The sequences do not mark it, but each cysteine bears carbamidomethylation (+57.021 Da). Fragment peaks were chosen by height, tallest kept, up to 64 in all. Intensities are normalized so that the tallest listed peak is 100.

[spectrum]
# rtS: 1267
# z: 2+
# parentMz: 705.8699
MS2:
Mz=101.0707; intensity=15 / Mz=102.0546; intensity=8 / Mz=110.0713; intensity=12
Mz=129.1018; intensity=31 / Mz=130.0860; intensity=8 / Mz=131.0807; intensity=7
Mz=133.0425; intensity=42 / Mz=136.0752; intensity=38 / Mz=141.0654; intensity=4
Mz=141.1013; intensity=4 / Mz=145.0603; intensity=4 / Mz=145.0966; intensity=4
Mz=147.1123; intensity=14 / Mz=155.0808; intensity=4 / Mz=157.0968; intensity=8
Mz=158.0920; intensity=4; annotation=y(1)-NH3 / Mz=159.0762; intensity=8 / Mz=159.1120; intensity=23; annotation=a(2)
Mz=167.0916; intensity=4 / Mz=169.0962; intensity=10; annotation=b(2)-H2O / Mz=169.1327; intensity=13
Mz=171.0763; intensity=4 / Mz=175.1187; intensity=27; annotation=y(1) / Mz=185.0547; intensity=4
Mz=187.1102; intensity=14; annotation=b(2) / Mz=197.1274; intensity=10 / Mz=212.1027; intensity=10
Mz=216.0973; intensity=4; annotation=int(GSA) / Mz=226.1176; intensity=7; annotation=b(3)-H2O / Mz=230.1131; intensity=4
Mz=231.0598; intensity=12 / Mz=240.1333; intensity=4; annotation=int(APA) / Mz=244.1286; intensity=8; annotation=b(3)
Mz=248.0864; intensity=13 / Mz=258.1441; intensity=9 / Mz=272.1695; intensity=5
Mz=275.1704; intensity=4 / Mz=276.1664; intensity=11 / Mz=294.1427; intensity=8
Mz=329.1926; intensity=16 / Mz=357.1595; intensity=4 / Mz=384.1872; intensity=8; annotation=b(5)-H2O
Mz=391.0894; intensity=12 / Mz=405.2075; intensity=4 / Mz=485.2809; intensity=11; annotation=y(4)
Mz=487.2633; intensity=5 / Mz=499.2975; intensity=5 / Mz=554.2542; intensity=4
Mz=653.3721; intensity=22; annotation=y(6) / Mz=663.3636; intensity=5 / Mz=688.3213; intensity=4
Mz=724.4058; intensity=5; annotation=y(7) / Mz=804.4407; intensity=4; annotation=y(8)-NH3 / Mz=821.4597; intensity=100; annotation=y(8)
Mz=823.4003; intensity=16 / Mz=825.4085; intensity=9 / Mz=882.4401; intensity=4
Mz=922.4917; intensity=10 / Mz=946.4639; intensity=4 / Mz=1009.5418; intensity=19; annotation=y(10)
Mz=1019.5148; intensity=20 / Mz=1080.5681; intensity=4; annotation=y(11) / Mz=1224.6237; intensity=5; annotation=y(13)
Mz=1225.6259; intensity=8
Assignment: SVGSASTPAPAPVNR (secure, 99%)
Monoisotopic mass: 1409.7263 Da
Precursor mass error: -0.7 ppm
Intensity explained: 38%
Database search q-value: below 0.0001
Source protein: MYND-type domain-containing protein (PTTT1_LOCUS35208, A0A8J9SBR7)
Species: Phaeodactylum tricornutum
Neutral mass: 1409.725 Da
Residues the ladder does not order: S1-V2, S6-T7, P10-A11, P12-N14

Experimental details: The biological source of the sample is Phaeodactylum tricornutum. The proteins had been digested by trypsin. Measurements were performed with Q Exactive Plus as the instrument.